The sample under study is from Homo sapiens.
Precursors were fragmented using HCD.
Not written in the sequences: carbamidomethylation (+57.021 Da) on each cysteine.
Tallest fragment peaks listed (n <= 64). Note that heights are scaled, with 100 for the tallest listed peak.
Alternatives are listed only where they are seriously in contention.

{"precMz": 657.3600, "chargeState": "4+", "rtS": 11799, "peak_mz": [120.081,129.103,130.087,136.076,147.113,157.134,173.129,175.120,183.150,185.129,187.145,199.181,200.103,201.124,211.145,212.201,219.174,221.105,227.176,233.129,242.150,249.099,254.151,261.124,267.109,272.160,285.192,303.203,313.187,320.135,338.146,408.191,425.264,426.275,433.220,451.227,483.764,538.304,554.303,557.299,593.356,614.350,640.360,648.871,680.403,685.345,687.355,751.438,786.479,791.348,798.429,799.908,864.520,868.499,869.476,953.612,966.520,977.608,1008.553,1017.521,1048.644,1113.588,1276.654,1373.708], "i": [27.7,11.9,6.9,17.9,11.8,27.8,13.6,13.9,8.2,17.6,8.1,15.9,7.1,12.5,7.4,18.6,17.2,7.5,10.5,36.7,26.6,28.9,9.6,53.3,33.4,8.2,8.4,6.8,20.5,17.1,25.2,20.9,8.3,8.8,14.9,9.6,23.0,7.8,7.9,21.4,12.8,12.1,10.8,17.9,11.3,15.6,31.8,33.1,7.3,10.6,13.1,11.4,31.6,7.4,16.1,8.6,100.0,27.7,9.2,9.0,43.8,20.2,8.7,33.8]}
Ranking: {"ALGAIATAAQASLLPYFPAIMEHLR as its M+1 isotope": "90%"}
PTMs: none
Formula: C121H193N31O32S
Protein: Importin-4 (IPO4, Q8TEX9)
Protein positions: 503-527
Order taken from the database: A1-L2, A6-Q10, A11-L14, H23-L24
Ions assigned: 120.081: Imm-F; 136.076: Imm-Y; 157.134: a2; 173.129: SL-CO internal; 175.120: y1; 183.150: LP-CO internal; 185.129: b2; 199.181: LL-CO internal; 200.103: AQ internal; 201.124: SL internal; 211.145: LP internal; 227.176: LL internal; 233.129: PY-CO internal; 242.150: b3; 249.099: EH-H2O internal; 254.151: ASL-H2O internal; 261.124: PY internal; 267.109: EH internal; 272.160: ASL internal; 285.192: a4; 313.187: b4; 408.191: PYF internal; 425.264: y3; 426.275: b5; 483.764: y8^2; 554.303: y4; 557.299: y9^2; 685.345: y5; 687.355: y11^2; 798.429: y6; 868.499: b10; 869.476: y7; 966.520: y8; 1008.553: b12-H2O; 1113.588: y9; 1276.654: y10; 1373.708: y11